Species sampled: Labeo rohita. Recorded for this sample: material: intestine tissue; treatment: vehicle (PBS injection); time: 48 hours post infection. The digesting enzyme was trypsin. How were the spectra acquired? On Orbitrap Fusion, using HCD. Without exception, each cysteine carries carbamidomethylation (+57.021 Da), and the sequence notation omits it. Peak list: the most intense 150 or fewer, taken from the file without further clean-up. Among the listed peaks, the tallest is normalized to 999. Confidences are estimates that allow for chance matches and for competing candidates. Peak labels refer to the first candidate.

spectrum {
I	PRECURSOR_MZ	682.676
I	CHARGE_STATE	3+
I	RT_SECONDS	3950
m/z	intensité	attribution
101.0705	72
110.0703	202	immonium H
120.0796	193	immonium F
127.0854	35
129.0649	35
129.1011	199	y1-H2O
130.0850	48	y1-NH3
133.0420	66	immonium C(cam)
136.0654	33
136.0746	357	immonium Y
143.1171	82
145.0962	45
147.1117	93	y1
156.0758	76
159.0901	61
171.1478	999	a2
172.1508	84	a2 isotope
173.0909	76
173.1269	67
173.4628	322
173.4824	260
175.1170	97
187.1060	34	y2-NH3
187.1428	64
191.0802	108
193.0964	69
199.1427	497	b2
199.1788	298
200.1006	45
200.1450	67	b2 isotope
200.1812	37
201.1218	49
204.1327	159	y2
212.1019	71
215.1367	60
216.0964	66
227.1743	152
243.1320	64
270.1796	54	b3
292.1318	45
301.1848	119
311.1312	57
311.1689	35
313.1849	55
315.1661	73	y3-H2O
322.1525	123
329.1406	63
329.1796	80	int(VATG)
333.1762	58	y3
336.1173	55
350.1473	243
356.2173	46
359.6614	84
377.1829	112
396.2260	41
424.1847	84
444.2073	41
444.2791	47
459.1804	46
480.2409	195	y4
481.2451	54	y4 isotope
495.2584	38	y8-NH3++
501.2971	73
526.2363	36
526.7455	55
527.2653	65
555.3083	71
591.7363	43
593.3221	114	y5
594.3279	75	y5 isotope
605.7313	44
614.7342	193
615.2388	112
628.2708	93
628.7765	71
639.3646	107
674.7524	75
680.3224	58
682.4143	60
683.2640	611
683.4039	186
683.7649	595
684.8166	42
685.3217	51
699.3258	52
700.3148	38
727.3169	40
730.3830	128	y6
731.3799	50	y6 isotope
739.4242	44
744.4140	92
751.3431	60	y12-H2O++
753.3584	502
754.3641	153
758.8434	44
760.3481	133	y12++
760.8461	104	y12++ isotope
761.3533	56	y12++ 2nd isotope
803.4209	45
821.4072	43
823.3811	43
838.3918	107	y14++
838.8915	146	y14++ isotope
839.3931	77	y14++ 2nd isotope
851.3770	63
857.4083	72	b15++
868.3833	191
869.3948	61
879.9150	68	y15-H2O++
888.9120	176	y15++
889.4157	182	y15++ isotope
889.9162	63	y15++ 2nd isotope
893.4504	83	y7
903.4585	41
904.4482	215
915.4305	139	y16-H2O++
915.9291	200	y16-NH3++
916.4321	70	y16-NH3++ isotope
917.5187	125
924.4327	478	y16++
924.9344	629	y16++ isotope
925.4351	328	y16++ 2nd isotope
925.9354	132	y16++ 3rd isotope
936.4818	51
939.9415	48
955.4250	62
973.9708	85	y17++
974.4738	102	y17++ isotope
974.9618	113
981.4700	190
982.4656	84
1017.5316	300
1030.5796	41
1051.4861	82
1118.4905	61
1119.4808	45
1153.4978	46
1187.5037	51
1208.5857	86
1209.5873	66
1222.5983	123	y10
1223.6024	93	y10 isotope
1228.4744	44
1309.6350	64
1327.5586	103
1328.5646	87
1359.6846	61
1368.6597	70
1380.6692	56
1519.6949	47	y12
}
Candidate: VVATGVCHTDLYHLFEGK, probability 99%
PTMs: only the fixed ones; Molecular formula: C92H140N24O27S; Calculated mass: 2045.0040 Da; Share of listed intensity explained: 44%; Bond coverage: 13 of 17; Protein match: Alcohol dehydrogenase 1-like protein (ROHU_028014, A0A498M4S7); Position in protein: 27-44; Protein's organism: Labeo rohita; Specificity: one end was not made by the enzyme; Order not fixed by the main ion series: G5-V6, C7-H8, T9-L11